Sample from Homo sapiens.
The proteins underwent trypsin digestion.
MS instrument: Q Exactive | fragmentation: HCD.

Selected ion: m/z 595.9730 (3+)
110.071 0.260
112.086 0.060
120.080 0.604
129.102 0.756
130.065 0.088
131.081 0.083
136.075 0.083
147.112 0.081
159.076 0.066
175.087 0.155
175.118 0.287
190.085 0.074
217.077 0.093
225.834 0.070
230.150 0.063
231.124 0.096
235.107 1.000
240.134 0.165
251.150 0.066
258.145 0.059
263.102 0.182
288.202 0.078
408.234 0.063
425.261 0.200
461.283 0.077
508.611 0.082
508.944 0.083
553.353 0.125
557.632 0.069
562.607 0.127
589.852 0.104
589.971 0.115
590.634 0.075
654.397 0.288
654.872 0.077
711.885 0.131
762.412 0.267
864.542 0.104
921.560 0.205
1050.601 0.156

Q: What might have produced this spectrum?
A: {"DFTDEKEGPITKHIR": 0.99}

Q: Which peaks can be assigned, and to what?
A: 175.118 = y1, 288.202 = y2, 425.261 = y3, 553.353 = y4, 654.397 = y5, 864.542 = y7, 921.560 = y8, 461.283 = y8^2+, 1050.601 = y9, 589.852 = y10^2+, 711.885 = y12^2+, 762.412 = y13^2+, 508.611 = y13^3+, 557.632 = y14^3+, 263.102 = b2, 408.234 = y3-NH3, 235.107 = a2, 589.971 = precursor-H2O^3+, 230.150 = internal-TK, 240.134 = internal-EK-H2O, 251.150 = internal-HI, 258.145 = internal-EK, 110.071 = imm(H), 112.086 = imm(R-NH3), 120.080 = imm(F), 508.944 = y13^3+ M+1